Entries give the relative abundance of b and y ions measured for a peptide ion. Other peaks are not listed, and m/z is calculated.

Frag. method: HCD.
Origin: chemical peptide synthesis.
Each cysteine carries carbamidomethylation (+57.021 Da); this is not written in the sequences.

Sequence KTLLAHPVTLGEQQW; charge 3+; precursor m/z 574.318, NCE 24
205.097  748 [y1]
230.150  10 [b2]
332.711  11 [b6²⁺]
333.156  206 [y2]
343.234  6 [b3]
430.771  44 [b8²⁺]
456.318  15 [b4]
461.214  20 [y3]
481.295  85 [b9²⁺]
527.355  36 [b5]
537.837  204 [b10²⁺]
566.348  300 [b11²⁺]
630.869  800 [b12²⁺]
664.414  122 [b6]
694.898  792 [b13²⁺]
758.928  999 [b14²⁺]
860.535  37 [b8]
961.583  14 [b9]
1074.667  22 [b10]
1131.688  16 [b11]
1260.731  34 [b12]
1388.790  14 [b13]

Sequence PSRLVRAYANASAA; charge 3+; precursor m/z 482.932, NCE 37
161.092  311 [y2]
185.092  10 [b2]
341.193  53 [b3]
355.227  51 [b6²⁺]
390.746  32 [b7²⁺]
472.277  136 [b8²⁺]
507.796  253 [b9²⁺]
564.817  999 [b10²⁺]
600.336  285 [b11²⁺]
643.852  344 [b12²⁺]
679.370  60 [b13²⁺]

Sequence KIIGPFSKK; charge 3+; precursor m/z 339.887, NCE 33
147.113  424 [y1]
181.624  33 [y3²⁺]
242.186  93 [b2]
275.208  516 [y2]
303.684  235 [y5²⁺]
332.195  110 [y6²⁺]
355.270  57 [b3]
362.240  999 [y3]
412.292  838 [b4]
509.308  794 [y4]
606.361  224 [y5]
663.382  694 [y6]
776.466  141 [y7]

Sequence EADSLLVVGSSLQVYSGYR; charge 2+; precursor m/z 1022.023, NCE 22
175.119  81 [y1]
395.204  81 [y3]
482.236  126 [y4]
516.230  112 [b5]
629.314  215 [b6]
645.299  173 [y5]
728.383  410 [b7]
744.367  136 [y6]
827.451  317 [b8]
872.426  196 [y7]
884.472  81 [b9]
971.504  100 [b10]
985.510  130 [y8]
1072.542  179 [y9]
1159.574  293 [y10]
1216.596  999 [y11]
1315.664  629 [y12]
1398.747  99 [b14]
1414.733  337 [y13]
1527.817  168 [y14]

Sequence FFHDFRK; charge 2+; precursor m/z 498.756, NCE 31
147.113  22 [y1]
295.144  41 [b2]
303.214  14 [y2]
351.688  999 [y5²⁺]
425.222  309 [y6²⁺]
432.203  94 [b3]
450.282  312 [y3]
547.230  41 [b4]
565.309  303 [y4]
694.298  3 [b5]
702.368  384 [y5]
849.437  50 [y6]

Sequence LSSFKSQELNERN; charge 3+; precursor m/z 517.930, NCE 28
133.061  35 [y1]
201.123  218 [b2]
266.627  15 [y4²⁺]
288.155  4 [b3]
289.162  34 [y2]
323.169  27 [y5²⁺]
389.708  7 [b7²⁺]
418.204  78 [y3]
435.224  7 [b4]
454.230  27 [b8²⁺]
510.772  7 [b9²⁺]
532.247  297 [y4]
559.283  151 [y9²⁺]
632.818  148 [y10²⁺]
645.331  129 [y5]
676.334  793 [y11²⁺]
719.850  999 [y12²⁺]
774.374  71 [y6]
778.409  17 [b7]
902.433  37 [y7]
907.452  99 [b8]
989.465  142 [y8]
1020.536  8 [b9]
1117.560  20 [y9]

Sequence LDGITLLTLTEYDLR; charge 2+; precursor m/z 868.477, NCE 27
175.119  34 [y1]
229.118  63 [b2]
286.140  336 [b3]
288.203  217 [y2]
399.224  106 [b4]
403.230  48 [y3]
500.271  195 [b5]
562.303  5 [y9²⁺]
566.293  99 [y4]
613.356  245 [b6]
669.369  9 [y11²⁺]
695.336  158 [y5]
726.440  85 [b7]
796.384  460 [y6]
827.487  42 [b8]
909.468  386 [y7]
940.571  21 [b9]
1010.515  999 [y8]
1041.619  11 [b10]
1123.599  748 [y9]
1236.683  332 [y10]
1337.731  642 [y11]
1450.815  9 [y12]
1507.837  24 [y13]
1622.864  10 [y14]

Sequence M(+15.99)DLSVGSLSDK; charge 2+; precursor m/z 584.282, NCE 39
147.113  344 [y1]
262.140  396 [y2]
263.070  999 [b2]
349.172  927 [y3]
376.154  505 [b3]
462.256  281 [y4]
463.186  43 [b4]
549.288  193 [y5]
606.309  946 [y6]
705.378  372 [y7]
792.410  739 [y8]
905.494  167 [y9]
1020.521  67 [y10]